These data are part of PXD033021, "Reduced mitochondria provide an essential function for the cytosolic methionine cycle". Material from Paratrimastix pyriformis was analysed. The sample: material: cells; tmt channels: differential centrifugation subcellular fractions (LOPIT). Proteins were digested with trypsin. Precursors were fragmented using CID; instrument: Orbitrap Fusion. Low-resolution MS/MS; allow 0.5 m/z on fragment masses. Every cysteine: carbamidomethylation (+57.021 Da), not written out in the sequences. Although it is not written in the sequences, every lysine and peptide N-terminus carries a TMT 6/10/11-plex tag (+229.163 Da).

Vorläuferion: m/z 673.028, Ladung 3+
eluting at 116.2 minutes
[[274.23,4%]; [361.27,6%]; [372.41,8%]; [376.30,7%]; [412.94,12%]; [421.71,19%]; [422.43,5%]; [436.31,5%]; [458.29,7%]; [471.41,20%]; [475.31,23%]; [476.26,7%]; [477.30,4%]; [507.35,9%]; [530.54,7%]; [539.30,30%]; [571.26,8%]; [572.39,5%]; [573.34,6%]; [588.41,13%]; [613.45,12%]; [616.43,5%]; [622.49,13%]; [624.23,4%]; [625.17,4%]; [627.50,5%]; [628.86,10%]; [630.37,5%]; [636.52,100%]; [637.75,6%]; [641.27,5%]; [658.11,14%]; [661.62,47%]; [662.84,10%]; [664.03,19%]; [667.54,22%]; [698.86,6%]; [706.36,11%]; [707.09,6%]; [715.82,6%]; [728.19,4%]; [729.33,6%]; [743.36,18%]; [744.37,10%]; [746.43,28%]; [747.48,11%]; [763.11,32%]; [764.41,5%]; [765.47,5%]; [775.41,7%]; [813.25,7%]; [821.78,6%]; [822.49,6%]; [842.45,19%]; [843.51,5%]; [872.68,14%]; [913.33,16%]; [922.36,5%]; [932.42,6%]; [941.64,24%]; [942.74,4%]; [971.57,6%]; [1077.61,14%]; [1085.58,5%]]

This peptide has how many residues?
Residues: 17.

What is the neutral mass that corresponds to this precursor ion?
The calculation (m/z − 1.00728) × 3 returns 2016.062 Da.

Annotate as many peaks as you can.
y2 = 274.23; y3 = 361.27; y4 = 475.31; y7 = 746.43; y8 = 932.42; y15++ = 822.49; b4 = 573.34; b5 = 630.37; b6 = 743.36; b7 = 842.45; b8 = 971.57; b9 = 1085.58; b10++ = 636.52; b15++ = 872.68; y5-NH3 = 571.26; y11-H2O++ = 628.86; b5-NH3 = 613.45; b12-H2O++ = 706.36; b13-H2O++ = 763.11; y5 or y10++ = 588.41; y4 M+1 = 476.26; b6 M+1 = 744.37; y7 M+1 = 747.48; b7 M+1 = 843.51

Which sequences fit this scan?
SGAQGLVENWASLNSVR - high

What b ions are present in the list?
b4, b5, b6, b7, b8, b9, b10 and b15.

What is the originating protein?
Glycoside hydrolase family 24 (PAPYR_7221, A0ABQ8UDF7), residues 111 to 127.

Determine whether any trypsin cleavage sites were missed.
Zero missed sites.